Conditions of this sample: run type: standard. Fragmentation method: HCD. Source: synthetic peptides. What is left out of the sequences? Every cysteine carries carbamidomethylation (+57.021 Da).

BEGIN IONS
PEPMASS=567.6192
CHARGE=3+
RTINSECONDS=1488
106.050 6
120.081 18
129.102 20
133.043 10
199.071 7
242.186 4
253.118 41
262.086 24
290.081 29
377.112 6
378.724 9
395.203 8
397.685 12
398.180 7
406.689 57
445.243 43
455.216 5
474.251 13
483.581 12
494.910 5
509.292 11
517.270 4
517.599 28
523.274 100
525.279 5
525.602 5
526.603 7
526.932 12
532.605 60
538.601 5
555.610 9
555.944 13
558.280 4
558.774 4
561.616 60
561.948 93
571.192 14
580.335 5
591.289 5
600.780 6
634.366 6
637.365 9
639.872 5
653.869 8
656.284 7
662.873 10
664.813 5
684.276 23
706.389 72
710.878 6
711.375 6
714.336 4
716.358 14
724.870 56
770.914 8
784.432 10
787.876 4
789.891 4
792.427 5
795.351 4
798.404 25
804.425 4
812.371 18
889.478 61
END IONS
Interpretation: CESGHLKPGSKGPIFS (0.99)
Modifications: only the fixed ones
Calculated monoisotopic mass: 1699.8352 Da
Precursor mass error: +0.3 ppm
Share of listed intensity explained: 67%
Order taken from the database: G9-K11, G12-I14
What each peak is: 561.948 (prec-NH3+++) | 706.389 (y14++) | 889.478 (y9) | 561.616 (prec-H2O+++) | 406.689 (b7++) | 724.870 (b14++) | 445.243 (y9++) | 253.118 (y2) | 290.081 (b2) | 798.404 (b15++) | 262.086 (a2) | 684.276 (b6) | 120.081 (immonium F) | 812.371 (b7) | 716.358 (b14-NH3++) | 571.192 (b5) | 397.685 (b7-H2O++) | 509.292 (y10++) | 133.043 (a1) | 662.873 (y13++) | 395.203 (int(SGHL)) | 770.914 (y15++) | 653.869 (y13-H2O++) | 398.180 (b7-NH3++) | 656.284 (a6) | 634.366 (y12++) | 377.112 (b3) | 106.050 (y1) | 792.427 (y8) | 591.289 (b11++) | 455.216 (b8++) | 789.891 (b15-NH3++) | 795.351 (b7-NH3) | 242.186 (int(LK))